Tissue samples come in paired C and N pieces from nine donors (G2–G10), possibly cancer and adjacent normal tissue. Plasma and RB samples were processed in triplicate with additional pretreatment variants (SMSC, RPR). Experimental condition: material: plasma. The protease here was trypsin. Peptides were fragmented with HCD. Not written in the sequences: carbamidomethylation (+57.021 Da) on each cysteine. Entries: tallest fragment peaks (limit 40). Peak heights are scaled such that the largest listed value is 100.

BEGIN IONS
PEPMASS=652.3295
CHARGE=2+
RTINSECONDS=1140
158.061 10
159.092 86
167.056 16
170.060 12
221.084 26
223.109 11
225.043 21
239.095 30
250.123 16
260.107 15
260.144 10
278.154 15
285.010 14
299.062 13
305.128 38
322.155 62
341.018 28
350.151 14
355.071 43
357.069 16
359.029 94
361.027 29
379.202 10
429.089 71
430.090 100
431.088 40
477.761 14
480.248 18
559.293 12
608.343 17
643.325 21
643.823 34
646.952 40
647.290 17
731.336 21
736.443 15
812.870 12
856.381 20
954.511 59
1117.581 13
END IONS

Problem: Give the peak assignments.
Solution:
- y2, 278.154
- y3, 379.202
- y4, 480.248
- y5, 608.343
- y6, 736.443
- y8, 954.511
- y8++, 477.761
- y9, 1117.581
- y9++, 559.293
- b2, 350.151
- y2-H2O, 260.144
- a2, 322.155
- p-H2O++, 643.325
- p-NH3++, 643.823
- immonium W, 159.092

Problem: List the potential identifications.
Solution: WYSMKKTTMK, 0.99

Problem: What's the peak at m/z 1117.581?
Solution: Ion y9 is the peak at m/z 1117.581: the last 9 residues (YSMKKTTMK), charge 1+.

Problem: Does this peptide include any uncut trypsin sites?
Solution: After K5 and K6; 2 in total.